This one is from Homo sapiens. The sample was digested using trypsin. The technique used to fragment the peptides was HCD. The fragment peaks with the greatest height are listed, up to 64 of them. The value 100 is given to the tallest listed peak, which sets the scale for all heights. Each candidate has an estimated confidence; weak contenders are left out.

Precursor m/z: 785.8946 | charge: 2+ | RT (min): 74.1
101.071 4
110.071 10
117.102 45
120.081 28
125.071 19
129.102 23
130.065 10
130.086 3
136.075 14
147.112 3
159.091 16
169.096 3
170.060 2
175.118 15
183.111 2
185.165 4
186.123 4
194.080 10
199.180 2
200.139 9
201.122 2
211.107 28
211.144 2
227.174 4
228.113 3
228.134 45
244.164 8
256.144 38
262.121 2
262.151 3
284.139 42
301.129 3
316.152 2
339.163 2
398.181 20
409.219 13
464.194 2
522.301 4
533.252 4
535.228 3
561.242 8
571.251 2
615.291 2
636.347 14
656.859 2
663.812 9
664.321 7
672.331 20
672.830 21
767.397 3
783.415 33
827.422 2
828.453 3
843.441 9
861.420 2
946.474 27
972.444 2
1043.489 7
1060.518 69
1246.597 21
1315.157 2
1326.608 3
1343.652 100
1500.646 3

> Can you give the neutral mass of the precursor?
1569.775 Da, from (m/z − 1.00728) × 2.

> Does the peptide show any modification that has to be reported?
No reportable modification.

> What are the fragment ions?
[(101.07, "Q immonium"), (120.08, "F immonium"), (136.08, "Y immonium"), (159.09, "W immonium"), (175.12, "y(1)"), (200.14, "a(2)"), (211.11, "b(2)-17"), (228.13, "b(2)"), (256.14, "int. PW-28"), (262.15, "y(2)"), (284.14, "int. PW"), (301.13, "int. WN"), (398.18, "int. PWN"), (409.22, "y(3)"), (464.19, "int. WNY"), (522.30, "y(4)"), (561.24, "int. PWNY"), (615.29, "y(9)-17^2"), (636.35, "y(5)"), (663.81, "y(10)-17^2"), (672.33, "y(10)^2"), (672.83, "y(10)^2 M+1"), (783.42, "y(6)"), (946.47, "y(7)"), (1043.49, "y(8)-17"), (1060.52, "y(8)"), (1246.60, "y(9)"), (1343.65, "y(10)")]

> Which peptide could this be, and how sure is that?
  VQPWNYFNIFSR [0.99]

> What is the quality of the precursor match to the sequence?
With a calculated m/z of 785.8937, the error comes to +1.1 ppm.

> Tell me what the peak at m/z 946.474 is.
It is y(7) at m/z 946.474: the last 7 residues (YFNIFSR), charge 1+.